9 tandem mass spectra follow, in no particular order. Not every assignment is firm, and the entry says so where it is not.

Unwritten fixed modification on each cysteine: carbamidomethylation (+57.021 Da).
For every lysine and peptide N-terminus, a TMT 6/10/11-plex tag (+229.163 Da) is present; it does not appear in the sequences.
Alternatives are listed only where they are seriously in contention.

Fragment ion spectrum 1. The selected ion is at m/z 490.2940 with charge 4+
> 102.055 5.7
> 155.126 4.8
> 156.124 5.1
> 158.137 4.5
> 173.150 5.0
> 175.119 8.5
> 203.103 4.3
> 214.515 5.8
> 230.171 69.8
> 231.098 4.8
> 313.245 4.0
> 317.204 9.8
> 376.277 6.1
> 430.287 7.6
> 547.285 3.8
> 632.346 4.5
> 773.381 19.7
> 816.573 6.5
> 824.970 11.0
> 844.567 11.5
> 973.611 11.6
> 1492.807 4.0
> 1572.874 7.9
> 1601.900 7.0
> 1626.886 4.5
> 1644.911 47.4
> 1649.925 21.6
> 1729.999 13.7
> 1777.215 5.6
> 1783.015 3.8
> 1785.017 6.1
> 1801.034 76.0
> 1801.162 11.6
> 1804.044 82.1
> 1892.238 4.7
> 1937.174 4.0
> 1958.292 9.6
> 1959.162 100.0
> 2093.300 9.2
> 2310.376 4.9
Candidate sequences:
1) EKYGKECK (tentative, 60%)
What each peak is:
> 102.055 5.7 (immonium E)
> 155.126 4.8 (?)
> 156.124 5.1 (?)
> 158.137 4.5 (?)
> 173.150 5.0 (?)
> 175.119 8.5 (?)
> 203.103 4.3 (?)
> 214.515 5.8 (?)
> 230.171 69.8 (whole tag)
> 231.098 4.8 (?)
> 313.245 4.0 (?)
> 317.204 9.8 (?)
> 376.277 6.1 (y1)
> 430.287 7.6 (?)
> 547.285 3.8 (?)
> 632.346 4.5 (?)
> 773.381 19.7 (?)
> 816.573 6.5 (?)
> 824.970 11.0 (?)
> 844.567 11.5 (?)
> 973.611 11.6 (?)
> 1492.807 4.0 (?)
> 1572.874 7.9 (?)
> 1601.900 7.0 (?)
> 1626.886 4.5 (?)
> 1644.911 47.4 (?)
> 1649.925 21.6 (?)
> 1729.999 13.7 (?)
> 1777.215 5.6 (?)
> 1783.015 3.8 (?)
> 1785.017 6.1 (?)
> 1801.034 76.0 (?)
> 1801.162 11.6 (?)
> 1804.044 82.1 (?)
> 1892.238 4.7 (?)
> 1937.174 4.0 (?)
> 1958.292 9.6 (?)
> 1959.162 100.0 (?)
> 2093.300 9.2 (?)
> 2310.376 4.9 (?)

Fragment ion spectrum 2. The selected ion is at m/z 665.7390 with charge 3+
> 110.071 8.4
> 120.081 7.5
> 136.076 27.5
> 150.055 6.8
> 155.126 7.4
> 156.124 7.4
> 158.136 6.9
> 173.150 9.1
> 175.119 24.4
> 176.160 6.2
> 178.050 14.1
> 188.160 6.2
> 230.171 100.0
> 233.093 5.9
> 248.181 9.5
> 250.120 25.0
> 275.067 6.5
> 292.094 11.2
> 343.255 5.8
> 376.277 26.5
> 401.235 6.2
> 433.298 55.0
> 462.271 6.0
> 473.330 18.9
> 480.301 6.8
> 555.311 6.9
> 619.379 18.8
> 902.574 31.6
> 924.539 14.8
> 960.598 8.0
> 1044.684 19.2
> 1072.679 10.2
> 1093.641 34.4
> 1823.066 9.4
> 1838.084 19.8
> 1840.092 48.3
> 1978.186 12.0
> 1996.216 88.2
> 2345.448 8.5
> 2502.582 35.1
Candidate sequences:
1) LKSDGIPMYKR (firm, 99%)
What each peak is:
> 110.071 8.4 (?)
> 120.081 7.5 (?)
> 136.076 27.5 (immonium Y)
> 150.055 6.8 (?)
> 155.126 7.4 (?)
> 156.124 7.4 (?)
> 158.136 6.9 (?)
> 173.150 9.1 (?)
> 175.119 24.4 (y1)
> 176.160 6.2 (?)
> 178.050 14.1 (?)
> 188.160 6.2 (?)
> 230.171 100.0 (whole tag)
> 233.093 5.9 (?)
> 248.181 9.5 (?)
> 250.120 25.0 (?)
> 275.067 6.5 (?)
> 292.094 11.2 (?)
> 343.255 5.8 (b1)
> 376.277 26.5 (?)
> 401.235 6.2 (?)
> 433.298 55.0 (?)
> 462.271 6.0 (y5²⁺)
> 473.330 18.9 (?)
> 480.301 6.8 (b5²⁺)
> 555.311 6.9 (?)
> 619.379 18.8 (?)
> 902.574 31.6 (b4)
> 924.539 14.8 (?)
> 960.598 8.0 (?)
> 1044.684 19.2 (a6)
> 1072.679 10.2 (b6)
> 1093.641 34.4 (y7)
> 1823.066 9.4 (?)
> 1838.084 19.8 (?)
> 1840.092 48.3 (?)
> 1978.186 12.0 (?)
> 1996.216 88.2 (?)
> 2345.448 8.5 (?)
> 2502.582 35.1 (?)

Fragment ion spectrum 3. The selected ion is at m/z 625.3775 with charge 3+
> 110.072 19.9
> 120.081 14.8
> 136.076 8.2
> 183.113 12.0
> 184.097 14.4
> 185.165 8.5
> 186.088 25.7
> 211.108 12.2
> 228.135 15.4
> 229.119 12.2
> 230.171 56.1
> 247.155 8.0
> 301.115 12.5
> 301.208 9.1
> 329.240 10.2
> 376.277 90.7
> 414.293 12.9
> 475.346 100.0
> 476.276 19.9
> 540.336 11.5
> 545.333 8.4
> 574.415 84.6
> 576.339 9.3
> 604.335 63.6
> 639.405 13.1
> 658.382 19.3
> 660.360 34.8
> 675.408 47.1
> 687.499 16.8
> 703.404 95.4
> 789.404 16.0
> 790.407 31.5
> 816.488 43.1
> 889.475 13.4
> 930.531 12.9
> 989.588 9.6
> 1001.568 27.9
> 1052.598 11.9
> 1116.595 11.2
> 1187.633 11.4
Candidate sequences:
1) VM(+15.99)QVLNADAIVVK (firm, 99%)
What each peak is:
> 110.072 19.9 (?)
> 120.081 14.8 (?)
> 136.076 8.2 (?)
> 183.113 12.0 (?)
> 184.097 14.4 (?)
> 185.165 8.5 (?)
> 186.088 25.7 (internal-NA)
> 211.108 12.2 (?)
> 228.135 15.4 (internal-QV)
> 229.119 12.2 (?)
> 230.171 56.1 (whole tag)
> 247.155 8.0 (?)
> 301.115 12.5 (internal-NAD)
> 301.208 9.1 (?)
> 329.240 10.2 (b1)
> 376.277 90.7 (y1)
> 414.293 12.9 (?)
> 475.346 100.0 (y2)
> 476.276 19.9 (b2)
> 540.336 11.5 (b3-CH4SO)
> 545.333 8.4 (?)
> 574.415 84.6 (y3)
> 576.339 9.3 (a3)
> 604.335 63.6 (b3)
> 639.405 13.1 (b4-CH4SO)
> 658.382 19.3 (?)
> 660.360 34.8 (?)
> 675.408 47.1 (a4)
> 687.499 16.8 (y4)
> 703.404 95.4 (b4)
> 789.404 16.0 (?)
> 790.407 31.5 (?)
> 816.488 43.1 (b5)
> 889.475 13.4 (?)
> 930.531 12.9 (b6)
> 989.588 9.6 (?)
> 1001.568 27.9 (b7)
> 1052.598 11.9 (b8-CH4SO)
> 1116.595 11.2 (b8)
> 1187.633 11.4 (b9)

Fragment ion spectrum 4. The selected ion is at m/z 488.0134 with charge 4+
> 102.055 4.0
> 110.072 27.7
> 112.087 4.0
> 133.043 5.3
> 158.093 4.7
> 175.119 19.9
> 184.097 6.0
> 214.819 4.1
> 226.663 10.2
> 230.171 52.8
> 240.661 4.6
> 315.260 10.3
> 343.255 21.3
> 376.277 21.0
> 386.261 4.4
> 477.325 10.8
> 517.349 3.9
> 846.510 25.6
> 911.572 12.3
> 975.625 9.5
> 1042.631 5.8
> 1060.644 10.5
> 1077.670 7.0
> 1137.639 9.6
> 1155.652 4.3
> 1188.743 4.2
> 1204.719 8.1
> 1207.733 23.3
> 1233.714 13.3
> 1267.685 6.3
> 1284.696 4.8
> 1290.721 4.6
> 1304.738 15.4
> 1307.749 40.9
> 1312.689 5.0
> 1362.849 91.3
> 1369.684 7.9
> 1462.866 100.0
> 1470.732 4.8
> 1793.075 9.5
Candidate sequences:
1) IHTGERPYECTK (good, 90%)
What each peak is:
> 102.055 4.0 (immonium E)
> 110.072 27.7 (immonium H)
> 112.087 4.0 (immonium R-NH3)
> 133.043 5.3 (immonium C(cam))
> 158.093 4.7 (?)
> 175.119 19.9 (?)
> 184.097 6.0 (?)
> 214.819 4.1 (?)
> 226.663 10.2 (?)
> 230.171 52.8 (whole tag)
> 240.661 4.6 (b2²⁺)
> 315.260 10.3 (a1)
> 343.255 21.3 (b1)
> 376.277 21.0 (y1)
> 386.261 4.4 (?)
> 477.325 10.8 (y2)
> 517.349 3.9 (?)
> 846.510 25.6 (?)
> 911.572 12.3 (?)
> 975.625 9.5 (?)
> 1042.631 5.8 (?)
> 1060.644 10.5 (?)
> 1077.670 7.0 (?)
> 1137.639 9.6 (?)
> 1155.652 4.3 (?)
> 1188.743 4.2 (?)
> 1204.719 8.1 (?)
> 1207.733 23.3 (?)
> 1233.714 13.3 (?)
> 1267.685 6.3 (?)
> 1284.696 4.8 (a9)
> 1290.721 4.6 (?)
> 1304.738 15.4 (?)
> 1307.749 40.9 (?)
> 1312.689 5.0 (b9)
> 1362.849 91.3 (?)
> 1369.684 7.9 (?)
> 1462.866 100.0 (?)
> 1470.732 4.8 (?)
> 1793.075 9.5 (?)

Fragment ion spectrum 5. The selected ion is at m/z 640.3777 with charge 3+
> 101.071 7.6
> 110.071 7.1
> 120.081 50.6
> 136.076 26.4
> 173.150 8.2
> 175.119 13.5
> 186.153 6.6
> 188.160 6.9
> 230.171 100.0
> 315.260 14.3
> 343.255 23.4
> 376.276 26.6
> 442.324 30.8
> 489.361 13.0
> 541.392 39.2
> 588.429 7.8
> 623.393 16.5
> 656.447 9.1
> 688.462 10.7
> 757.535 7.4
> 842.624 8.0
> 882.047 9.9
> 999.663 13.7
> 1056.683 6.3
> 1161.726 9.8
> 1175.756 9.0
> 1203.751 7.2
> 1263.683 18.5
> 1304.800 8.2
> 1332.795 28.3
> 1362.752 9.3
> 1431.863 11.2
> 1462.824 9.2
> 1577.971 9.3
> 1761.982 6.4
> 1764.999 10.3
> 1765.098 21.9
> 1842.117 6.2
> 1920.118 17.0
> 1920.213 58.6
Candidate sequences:
1) MEGFPKDVVILGR (good, 90%)
What each peak is:
> 101.071 7.6 (?)
> 110.071 7.1 (?)
> 120.081 50.6 (immonium F)
> 136.076 26.4 (?)
> 173.150 8.2 (?)
> 175.119 13.5 (y1)
> 186.153 6.6 (?)
> 188.160 6.9 (?)
> 230.171 100.0 (whole tag)
> 315.260 14.3 (?)
> 343.255 23.4 (?)
> 376.276 26.6 (?)
> 442.324 30.8 (?)
> 489.361 13.0 (?)
> 541.392 39.2 (?)
> 588.429 7.8 (?)
> 623.393 16.5 (?)
> 656.447 9.1 (y6)
> 688.462 10.7 (?)
> 757.535 7.4 (?)
> 842.624 8.0 (?)
> 882.047 9.9 (?)
> 999.663 13.7 (?)
> 1056.683 6.3 (?)
> 1161.726 9.8 (?)
> 1175.756 9.0 (?)
> 1203.751 7.2 (?)
> 1263.683 18.5 (b7)
> 1304.800 8.2 (?)
> 1332.795 28.3 (?)
> 1362.752 9.3 (b8)
> 1431.863 11.2 (?)
> 1462.824 9.2 (?)
> 1577.971 9.3 (?)
> 1761.982 6.4 (?)
> 1764.999 10.3 (?)
> 1765.098 21.9 (?)
> 1842.117 6.2 (?)
> 1920.118 17.0 (?)
> 1920.213 58.6 (?)

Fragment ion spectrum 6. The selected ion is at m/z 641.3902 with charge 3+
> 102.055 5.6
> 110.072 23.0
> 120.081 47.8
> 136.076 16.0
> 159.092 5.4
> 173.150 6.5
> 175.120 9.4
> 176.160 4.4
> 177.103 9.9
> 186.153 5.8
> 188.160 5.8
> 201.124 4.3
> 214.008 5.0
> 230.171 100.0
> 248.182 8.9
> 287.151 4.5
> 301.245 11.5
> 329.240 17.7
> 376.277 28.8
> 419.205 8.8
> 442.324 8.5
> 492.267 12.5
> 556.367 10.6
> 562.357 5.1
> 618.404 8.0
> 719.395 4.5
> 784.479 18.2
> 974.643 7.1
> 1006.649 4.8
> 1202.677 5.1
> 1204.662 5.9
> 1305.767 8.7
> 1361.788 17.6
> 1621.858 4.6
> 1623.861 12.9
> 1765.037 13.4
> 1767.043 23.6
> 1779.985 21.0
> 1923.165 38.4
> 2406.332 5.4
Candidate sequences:
1) FDVQLKDLEK (good, 85%)
What each peak is:
> 102.055 5.6 (immonium E)
> 110.072 23.0 (?)
> 120.081 47.8 (immonium F)
> 136.076 16.0 (?)
> 159.092 5.4 (?)
> 173.150 6.5 (?)
> 175.120 9.4 (?)
> 176.160 4.4 (?)
> 177.103 9.9 (?)
> 186.153 5.8 (?)
> 188.160 5.8 (?)
> 201.124 4.3 (?)
> 214.008 5.0 (?)
> 230.171 100.0 (whole tag)
> 248.182 8.9 (?)
> 287.151 4.5 (?)
> 301.245 11.5 (?)
> 329.240 17.7 (?)
> 376.277 28.8 (y1)
> 419.205 8.8 (?)
> 442.324 8.5 (?)
> 492.267 12.5 (b2)
> 556.367 10.6 (?)
> 562.357 5.1 (?)
> 618.404 8.0 (y3)
> 719.395 4.5 (b4)
> 784.479 18.2 (?)
> 974.643 7.1 (?)
> 1006.649 4.8 (?)
> 1202.677 5.1 (?)
> 1204.662 5.9 (?)
> 1305.767 8.7 (?)
> 1361.788 17.6 (?)
> 1621.858 4.6 (?)
> 1623.861 12.9 (?)
> 1765.037 13.4 (?)
> 1767.043 23.6 (?)
> 1779.985 21.0 (?)
> 1923.165 38.4 (?)
> 2406.332 5.4 (?)

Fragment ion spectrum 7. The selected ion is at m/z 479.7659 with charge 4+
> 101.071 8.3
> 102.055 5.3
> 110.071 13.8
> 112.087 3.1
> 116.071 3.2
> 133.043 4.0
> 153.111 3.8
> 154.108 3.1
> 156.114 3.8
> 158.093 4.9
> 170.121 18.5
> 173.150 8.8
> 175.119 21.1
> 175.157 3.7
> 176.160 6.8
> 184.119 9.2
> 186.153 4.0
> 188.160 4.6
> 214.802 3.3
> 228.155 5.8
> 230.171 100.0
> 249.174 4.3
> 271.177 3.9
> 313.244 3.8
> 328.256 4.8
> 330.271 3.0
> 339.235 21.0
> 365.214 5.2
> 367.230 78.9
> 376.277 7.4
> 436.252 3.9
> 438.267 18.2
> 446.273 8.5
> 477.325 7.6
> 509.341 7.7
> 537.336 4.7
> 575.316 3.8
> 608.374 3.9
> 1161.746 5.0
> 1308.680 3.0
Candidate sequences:
1) HIQSCKEESALR (good, 90%)
What each peak is:
> 101.071 8.3 (immonium Q)
> 102.055 5.3 (immonium E)
> 110.071 13.8 (immonium H)
> 112.087 3.1 (immonium R-NH3)
> 116.071 3.2 (?)
> 133.043 4.0 (immonium C(cam))
> 153.111 3.8 (?)
> 154.108 3.1 (?)
> 156.114 3.8 (?)
> 158.093 4.9 (y1-NH3)
> 170.121 18.5 (?)
> 173.150 8.8 (?)
> 175.119 21.1 (y1)
> 175.157 3.7 (?)
> 176.160 6.8 (?)
> 184.119 9.2 (b1²⁺)
> 186.153 4.0 (?)
> 188.160 4.6 (?)
> 214.802 3.3 (?)
> 228.155 5.8 (?)
> 230.171 100.0 (whole tag)
> 249.174 4.3 (?)
> 271.177 3.9 (y2-NH3)
> 313.244 3.8 (?)
> 328.256 4.8 (?)
> 330.271 3.0 (?)
> 339.235 21.0 (a1)
> 365.214 5.2 (?)
> 367.230 78.9 (b1)
> 376.277 7.4 (?)
> 436.252 3.9 (?)
> 438.267 18.2 (?)
> 446.273 8.5 (y4)
> 477.325 7.6 (?)
> 509.341 7.7 (?)
> 537.336 4.7 (?)
> 575.316 3.8 (y5)
> 608.374 3.9 (b3)
> 1161.746 5.0 (?)
> 1308.680 3.0 (y9)

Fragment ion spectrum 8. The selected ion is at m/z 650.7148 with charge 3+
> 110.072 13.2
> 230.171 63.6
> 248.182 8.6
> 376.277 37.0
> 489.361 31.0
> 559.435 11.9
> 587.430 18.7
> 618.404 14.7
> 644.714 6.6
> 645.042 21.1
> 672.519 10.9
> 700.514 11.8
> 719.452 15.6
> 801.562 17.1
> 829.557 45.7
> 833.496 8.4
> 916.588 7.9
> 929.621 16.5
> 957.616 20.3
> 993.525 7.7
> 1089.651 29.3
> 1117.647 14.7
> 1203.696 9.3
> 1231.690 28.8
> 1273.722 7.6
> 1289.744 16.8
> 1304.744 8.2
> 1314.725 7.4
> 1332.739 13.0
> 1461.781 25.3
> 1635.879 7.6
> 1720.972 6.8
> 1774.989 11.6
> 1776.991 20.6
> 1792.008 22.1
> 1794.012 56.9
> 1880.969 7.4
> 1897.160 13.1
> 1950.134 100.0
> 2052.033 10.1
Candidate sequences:
1) KLEQCNTELK (firm, 99%)
What each peak is:
> 110.072 13.2 (?)
> 230.171 63.6 (whole tag)
> 248.182 8.6 (?)
> 376.277 37.0 (y1)
> 489.361 31.0 (y2)
> 559.435 11.9 (a1)
> 587.430 18.7 (b1)
> 618.404 14.7 (y3)
> 644.714 6.6 (prec-H2O³⁺)
> 645.042 21.1 (prec-NH3³⁺)
> 672.519 10.9 (a2)
> 700.514 11.8 (b2)
> 719.452 15.6 (y4)
> 801.562 17.1 (a3)
> 829.557 45.7 (b3)
> 833.496 8.4 (y5)
> 916.588 7.9 (?)
> 929.621 16.5 (a4)
> 957.616 20.3 (b4)
> 993.525 7.7 (y6)
> 1089.651 29.3 (a5)
> 1117.647 14.7 (b5)
> 1203.696 9.3 (a6)
> 1231.690 28.8 (b6)
> 1273.722 7.6 (?)
> 1289.744 16.8 (?)
> 1304.744 8.2 (a7)
> 1314.725 7.4 (b7-H2O)
> 1332.739 13.0 (b7)
> 1461.781 25.3 (b8)
> 1635.879 7.6 (?)
> 1720.972 6.8 (?)
> 1774.989 11.6 (?)
> 1776.991 20.6 (?)
> 1792.008 22.1 (?)
> 1794.012 56.9 (?)
> 1880.969 7.4 (?)
> 1897.160 13.1 (?)
> 1950.134 100.0 (prec)
> 2052.033 10.1 (?)

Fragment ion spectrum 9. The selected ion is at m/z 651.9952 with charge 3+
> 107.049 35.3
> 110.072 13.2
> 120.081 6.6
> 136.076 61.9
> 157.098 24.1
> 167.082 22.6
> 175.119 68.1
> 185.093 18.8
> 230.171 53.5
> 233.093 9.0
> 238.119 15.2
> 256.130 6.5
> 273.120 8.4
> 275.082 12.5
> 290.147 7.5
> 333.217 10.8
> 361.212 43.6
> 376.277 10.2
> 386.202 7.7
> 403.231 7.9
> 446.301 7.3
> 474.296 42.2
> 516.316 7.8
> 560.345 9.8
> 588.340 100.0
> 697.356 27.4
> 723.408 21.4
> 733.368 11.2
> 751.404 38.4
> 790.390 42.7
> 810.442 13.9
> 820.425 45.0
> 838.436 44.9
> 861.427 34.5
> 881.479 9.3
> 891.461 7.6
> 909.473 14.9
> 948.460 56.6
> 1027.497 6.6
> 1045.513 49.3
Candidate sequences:
1) MLNYSAPSAGGCLLDR (firm, 99%)
What each peak is:
> 107.049 35.3 (?)
> 110.072 13.2 (?)
> 120.081 6.6 (?)
> 136.076 61.9 (immonium Y)
> 157.098 24.1 (internal-PS-CO)
> 167.082 22.6 (internal-PS-H2O)
> 175.119 68.1 (y1)
> 185.093 18.8 (internal-PS)
> 230.171 53.5 (whole tag)
> 233.093 9.0 (?)
> 238.119 15.2 (internal-SAP-H2O)
> 256.130 6.5 (internal-SAP)
> 273.120 8.4 (y2-NH3)
> 275.082 12.5 (internal-GGC)
> 290.147 7.5 (y2)
> 333.217 10.8 (a1)
> 361.212 43.6 (b1)
> 376.277 10.2 (?)
> 386.202 7.7 (y3-NH3)
> 403.231 7.9 (y3)
> 446.301 7.3 (a2)
> 474.296 42.2 (b2)
> 516.316 7.8 (y4)
> 560.345 9.8 (a3)
> 588.340 100.0 (b3)
> 697.356 27.4 (?)
> 723.408 21.4 (a4)
> 733.368 11.2 (y6)
> 751.404 38.4 (b4)
> 790.390 42.7 (y7)
> 810.442 13.9 (a5)
> 820.425 45.0 (b5-H2O)
> 838.436 44.9 (b5)
> 861.427 34.5 (y8)
> 881.479 9.3 (a6)
> 891.461 7.6 (b6-H2O)
> 909.473 14.9 (b6)
> 948.460 56.6 (y9)
> 1027.497 6.6 (y10-H2O)
> 1045.513 49.3 (y10)

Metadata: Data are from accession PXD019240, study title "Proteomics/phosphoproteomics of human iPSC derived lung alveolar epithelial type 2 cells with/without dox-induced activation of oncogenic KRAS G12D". Species: Homo sapiens. Protease for the digest: trypsin. Mass spectrometer: Q Exactive HF-X. Processing: isotope clusters collapsed and converted to charge 1; other peaks left as measured.